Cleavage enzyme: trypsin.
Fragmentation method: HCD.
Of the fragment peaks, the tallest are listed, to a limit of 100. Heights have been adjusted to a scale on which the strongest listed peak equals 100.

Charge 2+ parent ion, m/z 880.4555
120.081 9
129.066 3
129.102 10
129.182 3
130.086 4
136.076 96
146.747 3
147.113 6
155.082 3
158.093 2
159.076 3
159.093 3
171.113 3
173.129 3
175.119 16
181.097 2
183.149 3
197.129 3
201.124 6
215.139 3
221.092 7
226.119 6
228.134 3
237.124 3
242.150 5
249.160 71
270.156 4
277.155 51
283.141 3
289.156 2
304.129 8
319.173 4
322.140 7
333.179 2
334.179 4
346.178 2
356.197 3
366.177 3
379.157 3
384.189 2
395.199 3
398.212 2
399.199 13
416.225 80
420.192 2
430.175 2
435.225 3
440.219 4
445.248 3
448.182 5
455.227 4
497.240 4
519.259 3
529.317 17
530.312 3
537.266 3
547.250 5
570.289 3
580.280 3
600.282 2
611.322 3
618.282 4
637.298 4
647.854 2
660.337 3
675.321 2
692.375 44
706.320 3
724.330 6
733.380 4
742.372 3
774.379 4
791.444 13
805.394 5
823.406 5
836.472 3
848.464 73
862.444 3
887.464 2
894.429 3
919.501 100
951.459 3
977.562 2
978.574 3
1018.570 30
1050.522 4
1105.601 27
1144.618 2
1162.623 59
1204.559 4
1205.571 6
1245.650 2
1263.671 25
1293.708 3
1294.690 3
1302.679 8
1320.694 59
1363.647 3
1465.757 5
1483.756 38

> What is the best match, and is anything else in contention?
YLYGTGSVAGVYLPGSR (99%)

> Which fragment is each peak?
129.066 = AG internal; 136.076 = imm(Y); 155.082 = PG internal; 158.093 = y1-NH3; 159.076 = GT internal; 171.113 = VA internal; 175.119 = y1; 221.092 = YG internal; 228.134 = VAG internal; 249.160 = a2; 277.155 = b2; 304.129 = YGT-H2O internal; 319.173 = y3; 322.140 = YGT internal; 334.179 = LYG internal; 398.212 = y4-H2O; 399.199 = y4-NH3; 416.225 = y4; 435.225 = LYGT internal; 440.219 = b3; 497.240 = b4; 580.280 = b5-H2O; 637.298 = b6-H2O; 692.375 = y6; 724.330 = b7-H2O; 733.380 = y15-H2O 2+; 791.444 = y7; 823.406 = b8-H2O; 848.464 = y8; 894.429 = b9-H2O; 919.501 = y9; 951.459 = b10-H2O; 1018.570 = y10; 1050.522 = b11-H2O; 1105.601 = y11; 1144.618 = y12-H2O; 1162.623 = y12; 1245.650 = y13-H2O; 1263.671 = y13; 1302.679 = y14-H2O; 1320.694 = y14; 1465.757 = y15-H2O; 1483.756 = y15

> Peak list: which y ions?
y1, y3, y4, y6, y7, y8, y9, y10, y11, y12, y13, y14 and y15.